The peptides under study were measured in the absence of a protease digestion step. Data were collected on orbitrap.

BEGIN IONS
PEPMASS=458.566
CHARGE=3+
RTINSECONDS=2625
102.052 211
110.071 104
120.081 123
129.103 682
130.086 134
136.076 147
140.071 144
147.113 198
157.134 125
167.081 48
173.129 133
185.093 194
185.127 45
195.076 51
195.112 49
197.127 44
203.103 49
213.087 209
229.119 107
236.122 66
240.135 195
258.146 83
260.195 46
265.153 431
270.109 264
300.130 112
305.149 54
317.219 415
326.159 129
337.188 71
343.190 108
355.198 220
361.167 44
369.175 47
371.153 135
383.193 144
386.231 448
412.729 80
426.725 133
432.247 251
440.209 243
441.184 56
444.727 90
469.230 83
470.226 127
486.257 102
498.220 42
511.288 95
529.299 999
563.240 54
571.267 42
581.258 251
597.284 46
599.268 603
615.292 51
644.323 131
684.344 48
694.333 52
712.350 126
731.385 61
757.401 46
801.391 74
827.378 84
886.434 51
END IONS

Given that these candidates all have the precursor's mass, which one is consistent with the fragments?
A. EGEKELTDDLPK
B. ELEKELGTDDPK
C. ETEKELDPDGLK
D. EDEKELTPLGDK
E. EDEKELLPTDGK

C: ETEKELDPDGLK. Matching the b and y ions to the spectrum gives 1 for A, 1 for B, 7 for C, 4 for D and 1 for E.

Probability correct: 99%
Peak annotations: 129.103 (y1-H2O), 130.086 (y1-NH3), 147.113 (y1), 203.103 (a2), 213.087 (b2-H2O), 229.119 (internal-LD), 240.135 (internal-EK-H2O), 258.146 (internal-EK), 260.195 (y2), 265.153 (y5++), 270.109 (internal-PDG), 317.219 (y3), 383.193 (internal-PDGL), 432.247 (y4), 470.226 (b4-H2O), 486.257 (internal-KELD), 511.288 (y5-H2O), 529.299 (y5), 599.268 (b5-H2O), 644.323 (y6), 712.350 (b6-H2O), 827.378 (b7-H2O)